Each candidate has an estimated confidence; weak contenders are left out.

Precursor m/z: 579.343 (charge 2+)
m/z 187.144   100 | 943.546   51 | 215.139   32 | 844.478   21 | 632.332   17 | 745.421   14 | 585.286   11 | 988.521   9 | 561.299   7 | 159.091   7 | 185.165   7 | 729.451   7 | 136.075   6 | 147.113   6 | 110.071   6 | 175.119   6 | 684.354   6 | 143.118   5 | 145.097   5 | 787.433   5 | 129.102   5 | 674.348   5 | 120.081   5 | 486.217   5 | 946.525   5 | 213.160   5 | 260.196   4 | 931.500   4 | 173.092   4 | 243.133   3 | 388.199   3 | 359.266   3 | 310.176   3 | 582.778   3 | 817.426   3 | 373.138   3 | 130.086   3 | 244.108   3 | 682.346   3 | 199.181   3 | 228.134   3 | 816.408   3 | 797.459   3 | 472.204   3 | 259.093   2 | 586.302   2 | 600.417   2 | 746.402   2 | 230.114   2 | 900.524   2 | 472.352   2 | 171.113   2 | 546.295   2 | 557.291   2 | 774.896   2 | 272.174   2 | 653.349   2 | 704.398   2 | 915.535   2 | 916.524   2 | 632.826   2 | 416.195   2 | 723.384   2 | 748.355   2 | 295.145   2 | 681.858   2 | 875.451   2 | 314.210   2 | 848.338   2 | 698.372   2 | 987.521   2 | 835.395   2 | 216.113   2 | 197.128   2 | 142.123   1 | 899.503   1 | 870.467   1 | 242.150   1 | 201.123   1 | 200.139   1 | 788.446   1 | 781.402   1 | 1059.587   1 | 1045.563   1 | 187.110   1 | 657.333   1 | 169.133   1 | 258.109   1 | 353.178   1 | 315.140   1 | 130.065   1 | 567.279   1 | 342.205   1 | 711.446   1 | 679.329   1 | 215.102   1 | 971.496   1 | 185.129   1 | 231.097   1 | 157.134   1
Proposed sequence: TIVDEQLVLK
Confidence: 0.99
Modified residues: none; Explained intensity: 54%; Backbone bonds with an ion: 7 of 9; Measured neutral mass: 1156.671 Da
What each peak is:
mz,ion
147.113,y1
260.196,y2
359.266,y3
472.352,y4
729.451,y6
844.478,y7
943.546,y8
215.139,b2
314.210,b3
129.102,y1-H2O
130.086,y1-NH3
711.446,y6-H2O
197.128,b2-H2O
781.402,b7-H2O
187.144,a2
185.165,internal IV-CO
187.110,internal VD-CO
213.160,internal IV
215.102,internal VD
230.114,internal EQ-CO
242.150,internal QL
258.109,internal EQ
373.138,internal DEQ
472.204,internal VDEQ
486.217,internal DEQL

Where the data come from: Species: Scophthalmus maximus. Sample details: material: liver lipid droplets; time: 48 hours post-injection; treatment: PBS injection (control). The proteins underwent trypsin digestion. Spectra were acquired by HCD fragmentation; the instrument was Q Exactive HF.